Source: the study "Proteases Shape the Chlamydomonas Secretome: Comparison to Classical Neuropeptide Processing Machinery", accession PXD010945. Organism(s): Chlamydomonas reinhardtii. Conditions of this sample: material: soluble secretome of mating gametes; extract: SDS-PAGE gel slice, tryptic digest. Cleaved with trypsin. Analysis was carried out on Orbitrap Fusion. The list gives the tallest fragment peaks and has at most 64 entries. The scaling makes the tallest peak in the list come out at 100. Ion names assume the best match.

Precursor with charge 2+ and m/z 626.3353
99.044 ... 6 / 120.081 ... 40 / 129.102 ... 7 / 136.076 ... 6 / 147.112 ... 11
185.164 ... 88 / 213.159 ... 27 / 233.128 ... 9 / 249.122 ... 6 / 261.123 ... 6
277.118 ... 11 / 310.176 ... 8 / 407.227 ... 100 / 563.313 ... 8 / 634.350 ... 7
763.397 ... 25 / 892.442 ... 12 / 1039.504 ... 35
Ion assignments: 120.081 = imm F | 129.102 = y1-H2O+ | 136.076 = imm Y | 147.112 = y1+ | 185.164 = a2+ | 213.159 = b2+ | 233.128 = internal PY-CO | 249.122 = internal FE-CO | 261.123 = internal PY | 277.118 = internal FE | 310.176 = y2+ | 407.227 = y3+ | 563.313 = y5+ | 634.350 = y6+ | 763.397 = y7+ | 892.442 = y8+ | 1039.504 = y9+
ID: LVFEEAGVPYK
Posterior probability: 99%
Mass error: +1.1 ppm | Matched intensity: 99% | Backbone bonds with an ion: 8 of 10 | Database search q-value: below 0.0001 | Protein match: Glutathione S-transferase (CHLRE_02g142200v5, A0A2K3E438) | Neutral mass: 1250.656 Da | Order not shown by the fragments: L1-V2, G7-V8